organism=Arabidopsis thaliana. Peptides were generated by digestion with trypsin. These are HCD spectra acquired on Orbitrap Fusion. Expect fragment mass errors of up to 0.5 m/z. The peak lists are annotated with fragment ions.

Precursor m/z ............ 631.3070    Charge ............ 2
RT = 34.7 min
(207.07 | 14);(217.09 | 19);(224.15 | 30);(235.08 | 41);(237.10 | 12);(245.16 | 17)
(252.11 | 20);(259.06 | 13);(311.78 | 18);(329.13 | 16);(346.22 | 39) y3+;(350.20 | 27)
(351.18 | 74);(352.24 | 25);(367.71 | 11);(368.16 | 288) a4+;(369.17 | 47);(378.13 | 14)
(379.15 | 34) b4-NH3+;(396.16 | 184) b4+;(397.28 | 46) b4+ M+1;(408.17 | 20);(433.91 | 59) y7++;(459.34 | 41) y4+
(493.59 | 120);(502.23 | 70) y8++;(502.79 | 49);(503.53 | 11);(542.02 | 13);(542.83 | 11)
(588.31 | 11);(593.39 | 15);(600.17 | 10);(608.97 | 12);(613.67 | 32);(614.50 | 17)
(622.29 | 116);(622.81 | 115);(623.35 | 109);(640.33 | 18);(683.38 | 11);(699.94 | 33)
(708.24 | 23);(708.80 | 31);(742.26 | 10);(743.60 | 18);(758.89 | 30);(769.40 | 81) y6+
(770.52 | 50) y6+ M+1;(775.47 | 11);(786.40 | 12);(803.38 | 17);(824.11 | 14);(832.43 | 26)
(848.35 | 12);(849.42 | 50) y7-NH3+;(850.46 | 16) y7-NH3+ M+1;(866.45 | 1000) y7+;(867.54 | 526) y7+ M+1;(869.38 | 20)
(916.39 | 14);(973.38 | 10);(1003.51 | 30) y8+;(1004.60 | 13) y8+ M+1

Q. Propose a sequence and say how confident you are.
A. SGNHPFYLGNR (0.99)